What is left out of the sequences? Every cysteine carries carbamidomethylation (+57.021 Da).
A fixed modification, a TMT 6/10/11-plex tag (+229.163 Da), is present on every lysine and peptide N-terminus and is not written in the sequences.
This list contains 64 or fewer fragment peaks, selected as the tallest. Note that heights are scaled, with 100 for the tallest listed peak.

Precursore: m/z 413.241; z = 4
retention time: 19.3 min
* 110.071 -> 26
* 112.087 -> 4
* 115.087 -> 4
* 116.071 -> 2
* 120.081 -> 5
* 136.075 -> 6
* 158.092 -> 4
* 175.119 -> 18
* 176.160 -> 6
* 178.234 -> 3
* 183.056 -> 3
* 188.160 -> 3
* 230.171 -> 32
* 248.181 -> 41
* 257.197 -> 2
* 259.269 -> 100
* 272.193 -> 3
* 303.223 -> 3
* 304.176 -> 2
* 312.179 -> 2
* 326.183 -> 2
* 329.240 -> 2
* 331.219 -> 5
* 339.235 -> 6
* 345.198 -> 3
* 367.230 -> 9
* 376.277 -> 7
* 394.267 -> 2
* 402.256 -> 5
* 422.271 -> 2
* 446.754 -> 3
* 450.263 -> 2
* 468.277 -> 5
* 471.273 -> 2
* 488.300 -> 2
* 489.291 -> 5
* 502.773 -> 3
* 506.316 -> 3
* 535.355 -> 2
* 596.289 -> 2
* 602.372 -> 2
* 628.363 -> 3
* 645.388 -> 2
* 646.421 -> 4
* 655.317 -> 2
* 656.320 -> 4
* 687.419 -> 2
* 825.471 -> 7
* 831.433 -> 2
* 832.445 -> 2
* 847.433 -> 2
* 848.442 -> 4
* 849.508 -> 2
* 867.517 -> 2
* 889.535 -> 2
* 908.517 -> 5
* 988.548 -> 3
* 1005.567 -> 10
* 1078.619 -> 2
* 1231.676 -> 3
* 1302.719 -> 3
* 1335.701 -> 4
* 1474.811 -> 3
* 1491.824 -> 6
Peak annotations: y1 +R at 175.119, y3 +KN at 646.421, y5 +FD at 908.517, y6 +P at 1005.567, b1 +T at 331.219, b2 +A at 402.256, b3 +S at 489.291, b4 +R at 645.388, b7++ +PFD at 502.773, y1-NH3 at 158.092, y6-NH3 at 988.548, y8-NH3 at 1231.676, y9-NH3 at 1302.719, b3-H2O at 471.273, b4-NH3 at 628.363, a1 at 303.223, imm(R-NH3) at 112.087, imm(F) at 120.081, tag ion at 230.171
Likeliest peptide: TASRPFDKNR [0.99]
PTMs: only the fixed ones; Chemical formula: C66[13C]8H122N20[15N]2O20; Monoisotopic mass: 1648.9415 Da; Intensity explained: 28%; Backbone bonds with an ion: 7 of 9; Protein: 3-oxoacyl-[acyl-carrier-protein] synthase 2 (fabF, O34340); Residues: 217-226; Order not fixed by the main ion series: F6-D7, K8-N9

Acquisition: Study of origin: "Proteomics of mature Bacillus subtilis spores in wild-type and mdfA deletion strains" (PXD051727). Source species: Bacillus subtilis PY79. The sample: strain: PY79; material: mature spores; extract: high pH reversed-phase peptide fraction; fraction: 6. Digestion enzyme: trypsin. The spectra were recorded on Orbitrap Fusion.